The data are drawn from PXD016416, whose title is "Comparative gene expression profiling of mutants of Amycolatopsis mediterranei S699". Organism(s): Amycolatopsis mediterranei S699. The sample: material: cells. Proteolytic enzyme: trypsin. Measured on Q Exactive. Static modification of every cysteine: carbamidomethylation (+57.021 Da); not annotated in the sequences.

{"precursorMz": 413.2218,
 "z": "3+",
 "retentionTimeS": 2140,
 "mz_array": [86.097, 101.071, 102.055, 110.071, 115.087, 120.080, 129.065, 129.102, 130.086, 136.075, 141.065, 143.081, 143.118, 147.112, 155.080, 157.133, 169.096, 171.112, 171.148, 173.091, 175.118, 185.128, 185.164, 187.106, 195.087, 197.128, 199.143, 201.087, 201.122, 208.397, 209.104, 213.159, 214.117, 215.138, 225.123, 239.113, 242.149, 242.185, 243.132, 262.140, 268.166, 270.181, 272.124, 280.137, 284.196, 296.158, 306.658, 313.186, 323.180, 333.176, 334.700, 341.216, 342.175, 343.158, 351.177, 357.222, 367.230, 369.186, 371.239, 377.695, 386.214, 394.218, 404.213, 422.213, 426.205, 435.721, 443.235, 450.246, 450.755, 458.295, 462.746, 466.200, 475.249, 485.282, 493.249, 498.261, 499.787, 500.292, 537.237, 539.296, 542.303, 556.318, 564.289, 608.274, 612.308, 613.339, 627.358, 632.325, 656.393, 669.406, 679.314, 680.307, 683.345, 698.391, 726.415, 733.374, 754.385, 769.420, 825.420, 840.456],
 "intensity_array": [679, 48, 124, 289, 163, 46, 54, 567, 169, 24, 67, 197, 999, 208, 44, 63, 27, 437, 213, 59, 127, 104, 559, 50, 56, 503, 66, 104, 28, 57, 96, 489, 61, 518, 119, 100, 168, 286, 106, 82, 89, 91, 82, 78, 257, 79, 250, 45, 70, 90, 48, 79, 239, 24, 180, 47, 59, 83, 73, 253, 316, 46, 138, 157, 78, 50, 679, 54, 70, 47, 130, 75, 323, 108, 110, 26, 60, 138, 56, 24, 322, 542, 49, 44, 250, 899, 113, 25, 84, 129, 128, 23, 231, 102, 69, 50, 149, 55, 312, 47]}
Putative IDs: {"ELAVAAAHAAADK": "99%"}
Elemental formula: C53H88N16O18
Theoretical neutral mass: 1236.6463 Da
Explained intensity: 37%
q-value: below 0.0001
Organism: Amycolatopsis mediterranei
Marked peaks: 86.10 imm L/I, 102.06 a1, 110.07 imm H, 129.10 y1-18, 130.09 y1-17, 147.11 y1, 214.12 internal-AAA, 215.14 a2, 225.12 b2-18, 242.15 internal-AVA, 243.13 b2, 262.14 y2, 280.14 internal-AAH, 284.20 internal-LAV, 296.16 b3-18, 306.66 y6^2+, 313.19 internal-AVAA, 333.18 y3, 342.18 y7^2+, 351.18 internal-AAAH, 377.70 y8^2+, 404.21 y4, 462.75 y10^2+, 475.25 y5, 498.26 y11^2+, 612.31 y6, 683.35 y7, 754.39 y8, 825.42 y9